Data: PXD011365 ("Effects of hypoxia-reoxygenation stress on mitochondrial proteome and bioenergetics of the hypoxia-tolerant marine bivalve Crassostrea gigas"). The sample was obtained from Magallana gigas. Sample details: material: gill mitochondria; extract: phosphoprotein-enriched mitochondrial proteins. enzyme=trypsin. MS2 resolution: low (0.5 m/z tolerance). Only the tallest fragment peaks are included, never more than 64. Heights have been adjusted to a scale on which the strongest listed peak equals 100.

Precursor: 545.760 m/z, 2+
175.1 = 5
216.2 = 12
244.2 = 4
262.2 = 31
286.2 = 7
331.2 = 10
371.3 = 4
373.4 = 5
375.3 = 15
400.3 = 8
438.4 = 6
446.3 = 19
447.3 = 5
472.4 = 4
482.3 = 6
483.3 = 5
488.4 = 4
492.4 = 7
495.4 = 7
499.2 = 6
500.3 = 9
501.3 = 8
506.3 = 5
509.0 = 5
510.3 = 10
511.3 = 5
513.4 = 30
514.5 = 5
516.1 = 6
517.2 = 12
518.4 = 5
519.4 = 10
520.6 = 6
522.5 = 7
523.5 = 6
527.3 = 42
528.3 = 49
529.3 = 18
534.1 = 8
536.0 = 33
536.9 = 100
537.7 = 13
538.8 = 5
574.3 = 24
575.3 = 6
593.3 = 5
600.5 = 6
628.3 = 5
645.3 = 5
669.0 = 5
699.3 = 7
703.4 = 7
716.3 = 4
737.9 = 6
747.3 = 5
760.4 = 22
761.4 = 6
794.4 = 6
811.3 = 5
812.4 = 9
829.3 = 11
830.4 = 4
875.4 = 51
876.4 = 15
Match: TNDGEQAISR (confidence 0.99)
Molecular formula: C42H71N15O19 | Explained intensity: 54% | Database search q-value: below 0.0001 | Observed mass: 1089.505 Da | Residues whose order the peaks leave open: T1-N2
Fragment matches: 175.1 y1, 216.2 b2, 244.2 y2-H2O, 262.2 y2, 331.2 b3, 371.3 b4-NH3, 375.3 y3, 446.3 y4, 447.3 y4 M+1, 499.2 b5-H2O, 500.3 b5-NH3, 517.2 b5, 518.4 b5 M+1, 536.9 precursor-H2O++, 574.3 y5, 575.3 y5 M+1, 628.3 b6-NH3, 645.3 b6, 699.3 b7-NH3, 703.4 y6, 716.3 b7, 760.4 y7, 761.4 y7 M+1, 811.3 b8-H2O, 812.4 b8-NH3, 829.3 b8, 830.4 b8 M+1, 875.4 y8, 876.4 y8 M+1